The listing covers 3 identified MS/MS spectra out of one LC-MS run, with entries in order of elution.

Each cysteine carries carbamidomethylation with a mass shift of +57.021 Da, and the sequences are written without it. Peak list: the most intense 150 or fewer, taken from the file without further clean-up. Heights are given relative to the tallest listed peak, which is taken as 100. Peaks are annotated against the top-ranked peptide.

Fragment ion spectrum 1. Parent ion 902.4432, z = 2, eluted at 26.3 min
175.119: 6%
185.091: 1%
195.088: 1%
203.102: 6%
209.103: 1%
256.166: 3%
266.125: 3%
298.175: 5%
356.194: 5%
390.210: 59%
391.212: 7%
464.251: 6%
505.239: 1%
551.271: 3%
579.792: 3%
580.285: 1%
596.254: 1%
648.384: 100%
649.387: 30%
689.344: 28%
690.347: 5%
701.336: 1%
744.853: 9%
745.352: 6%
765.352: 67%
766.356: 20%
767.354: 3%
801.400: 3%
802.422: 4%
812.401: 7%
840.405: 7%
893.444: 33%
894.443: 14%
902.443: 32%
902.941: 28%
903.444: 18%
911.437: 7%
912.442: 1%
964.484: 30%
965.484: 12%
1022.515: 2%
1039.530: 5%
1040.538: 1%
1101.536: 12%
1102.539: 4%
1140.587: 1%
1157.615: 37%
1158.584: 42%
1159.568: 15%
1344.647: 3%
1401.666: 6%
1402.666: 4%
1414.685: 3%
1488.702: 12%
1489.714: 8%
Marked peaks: 175.12: y_1, 185.09: b_2-H2O, 195.09: internal GH, 203.10: b_2, 209.10: internal HA, 266.13: internal GHA, 298.18: b_3-H2O, 390.21: y_4, 391.21: y_4 iso1, 505.24: y_5, 551.27: y_10^2, 579.79: y_11^2, 701.34: y_13^2, 744.85: y_14^2, 745.35: y_14^2 iso1, 765.35: y_7, 766.36: y_7 iso1, 767.35: y_7 iso2, 801.40: y_15^2, 812.40: a_8, 840.41: b_8, 893.44: y_8, 894.44: y_8 iso1, 902.44: prec^2, 902.94: prec^2 iso1, 903.44: prec^2 iso2, 911.44: b_9, 912.44: b_9 iso1, 964.48: y_9, 965.48: y_9 iso1, 1022.52: b_10-NH3, 1039.53: b_10, 1040.54: b_10 iso1, 1101.54: y_10, 1102.54: y_10 iso1, 1158.58: y_11, 1344.65: y_12, 1401.67: y_13, 1402.67: y_13 iso1, 1414.69: b_13, 1488.70: y_14, 1489.71: y_14 iso1
Best candidate: TTISGWGHAKPYDAGSR
P(correct): 0.99
Not ruled out: none

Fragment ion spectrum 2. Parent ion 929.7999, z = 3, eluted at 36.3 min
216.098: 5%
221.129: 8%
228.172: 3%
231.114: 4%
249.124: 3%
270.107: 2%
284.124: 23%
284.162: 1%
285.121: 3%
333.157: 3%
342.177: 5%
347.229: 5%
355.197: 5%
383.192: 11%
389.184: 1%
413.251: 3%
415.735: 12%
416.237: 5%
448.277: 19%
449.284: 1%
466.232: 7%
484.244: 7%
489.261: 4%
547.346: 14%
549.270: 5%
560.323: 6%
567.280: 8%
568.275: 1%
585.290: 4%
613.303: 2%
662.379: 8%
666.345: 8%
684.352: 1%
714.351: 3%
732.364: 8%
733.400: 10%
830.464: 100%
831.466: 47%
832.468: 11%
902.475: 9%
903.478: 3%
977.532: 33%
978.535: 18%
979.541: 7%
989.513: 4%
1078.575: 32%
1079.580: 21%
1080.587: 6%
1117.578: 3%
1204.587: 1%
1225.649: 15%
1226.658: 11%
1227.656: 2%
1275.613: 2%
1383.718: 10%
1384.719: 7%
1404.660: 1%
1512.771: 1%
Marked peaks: 216.10: internal SQ, 221.13: internal TF-CO, 228.17: b_2, 231.11: internal TF-H2O, 249.12: internal TF, 284.12: internal PAD, 333.16: internal NAF, 347.23: y_3, 383.19: internal PADV, 413.25: b_4, 415.74: y_8^2, 416.24: y_8^2 iso1, 448.28: y_4, 449.28: y_4 iso1, 484.24: internal PADVT, 489.26: y_9^2, 547.35: y_5, 560.32: b_5, 585.29: internal PADVTT, 662.38: y_6, 714.35: b_7-H2O, 732.36: b_7, 733.40: y_7, 830.46: y_8, 831.47: y_8 iso1, 832.47: y_8 iso2, 902.48: b_9, 903.48: b_9 iso1, 977.53: y_9, 978.54: y_9 iso1, 979.54: y_9 iso2, 989.51: b_10, 1078.58: y_10, 1079.58: y_10 iso1, 1080.59: y_10 iso2, 1117.58: b_11, 1204.59: b_12, 1225.65: y_11, 1226.66: y_11 iso1, 1227.66: y_11 iso2, 1275.61: b_13, 1383.72: y_13, 1384.72: y_13 iso1, 1404.66: b_14, 1512.77: y_14
Best candidate: VKNAFGDGLSQSAEGTFTFPADVTTVK
P(correct): 0.99
Not ruled out: none

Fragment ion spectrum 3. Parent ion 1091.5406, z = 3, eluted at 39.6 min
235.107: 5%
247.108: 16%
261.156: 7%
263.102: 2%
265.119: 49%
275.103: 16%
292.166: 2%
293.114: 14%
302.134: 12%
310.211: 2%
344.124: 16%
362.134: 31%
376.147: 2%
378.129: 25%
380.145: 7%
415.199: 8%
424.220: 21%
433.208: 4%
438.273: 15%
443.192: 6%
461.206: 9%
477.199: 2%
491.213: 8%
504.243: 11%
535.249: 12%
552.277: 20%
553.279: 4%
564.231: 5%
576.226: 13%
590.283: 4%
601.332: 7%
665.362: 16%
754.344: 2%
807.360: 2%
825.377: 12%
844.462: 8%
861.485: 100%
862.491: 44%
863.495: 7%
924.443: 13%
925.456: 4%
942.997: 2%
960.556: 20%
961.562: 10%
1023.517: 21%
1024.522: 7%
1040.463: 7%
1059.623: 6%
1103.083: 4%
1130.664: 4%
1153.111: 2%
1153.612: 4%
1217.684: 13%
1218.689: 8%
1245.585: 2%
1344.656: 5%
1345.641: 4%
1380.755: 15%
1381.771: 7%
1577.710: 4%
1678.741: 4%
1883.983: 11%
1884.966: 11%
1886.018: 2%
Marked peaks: 235.11: internal DF-CO, 261.16: y_2, 263.10: internal DF, 265.12: a_2, 275.10: b_2-H2O, 292.17: internal YK, 293.11: b_2, 302.13: internal SVD, 310.21: internal PVI, 362.13: b_3-H2O, 378.13: internal DFD, 380.15: b_3, 424.22: y_3, 438.27: internal PVIQ, 461.21: b_4-H2O, 477.20: internal VDFD, 491.21: internal DFDI, 504.24: internal PDYK, 535.25: y_4-NH3, 552.28: y_4, 553.28: y_4 iso1, 576.23: b_5-H2O, 601.33: internal PVIQY, 665.36: y_5, 754.34: internal PDYKYS, 844.46: y_7-NH3, 861.49: y_7, 862.49: y_7 iso1, 863.50: y_7 iso2, 960.56: y_8, 961.56: y_8 iso1, 1059.62: y_9, 1130.66: y_10, 1217.68: y_11, 1218.69: y_11 iso1, 1380.76: y_12, 1883.98: y_16
Best candidate: EYSVDFDIVYGTPDYKYSAVVPVIQYNK
P(correct): 0.99
Not ruled out: none

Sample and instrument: Proteins were subjected to digestion with trypsin. The instrument used was Q Exactive.